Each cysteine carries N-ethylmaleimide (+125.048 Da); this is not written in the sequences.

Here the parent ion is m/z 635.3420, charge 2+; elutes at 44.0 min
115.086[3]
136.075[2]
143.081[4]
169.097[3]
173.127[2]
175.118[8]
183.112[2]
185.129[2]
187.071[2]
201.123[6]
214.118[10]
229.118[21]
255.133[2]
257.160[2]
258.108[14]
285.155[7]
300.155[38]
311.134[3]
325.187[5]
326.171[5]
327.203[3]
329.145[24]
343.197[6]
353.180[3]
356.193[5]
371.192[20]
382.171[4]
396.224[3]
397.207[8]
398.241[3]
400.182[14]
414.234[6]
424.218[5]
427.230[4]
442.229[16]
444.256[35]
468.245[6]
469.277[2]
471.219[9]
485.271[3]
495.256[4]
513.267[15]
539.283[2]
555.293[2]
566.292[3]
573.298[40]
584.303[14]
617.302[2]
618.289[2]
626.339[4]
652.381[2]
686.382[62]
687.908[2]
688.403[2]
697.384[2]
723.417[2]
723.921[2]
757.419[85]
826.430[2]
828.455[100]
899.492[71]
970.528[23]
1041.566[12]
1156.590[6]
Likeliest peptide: LDAAAAAIEPTAR
P(correct): 99%
PTMs: none; Error: -2.4 ppm; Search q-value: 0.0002; Observed mass: 1268.669 Da
Marked peaks: 828.455 is y8 | 757.419 is y7 | 899.492 is y9 | 686.382 is y6 | 573.298 is y5 | 300.155 is b3 | 444.256 is y4 | 329.145 is internal DAAA | 970.528 is y10 | 229.118 is b2 | 371.192 is b4 | 442.229 is b5 | 513.267 is b6 | 584.303 is b7 | 258.108 is internal DAA | 1041.566 is y11 | 214.118 is internal AAA | 175.118 is y1 | 285.155 is internal AAAA | 1156.590 is y12 | 414.234 is a5 | 201.123 is a2 | 343.197 is a4 | 424.218 is b5-H2O | 427.230 is y4-NH3 | 495.256 is b6-H2O | 626.339 is precursor-H2O^2 | 143.081 is internal AA | 485.271 is a6 | 353.180 is b4-H2O | 115.086 is internal AA-CO | 566.292 is b7-H2O | 327.203 is internal AAAI | 555.293 is y5-H2O | 697.384 is b8 | 187.071 is internal DA | 826.430 is b9 | 185.129 is internal AI

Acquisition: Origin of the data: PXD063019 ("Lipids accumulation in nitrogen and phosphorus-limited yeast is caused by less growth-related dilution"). Species listed for the study: Yarrowia lipolytica and Rhodotorula toruloides. Sample conditions: strain: IFO0880; material: cells; method: label-free data-dependent acquisition, Orbitrap Fusion Lumos. Digestion: trypsin. The fragmentation method was HCD.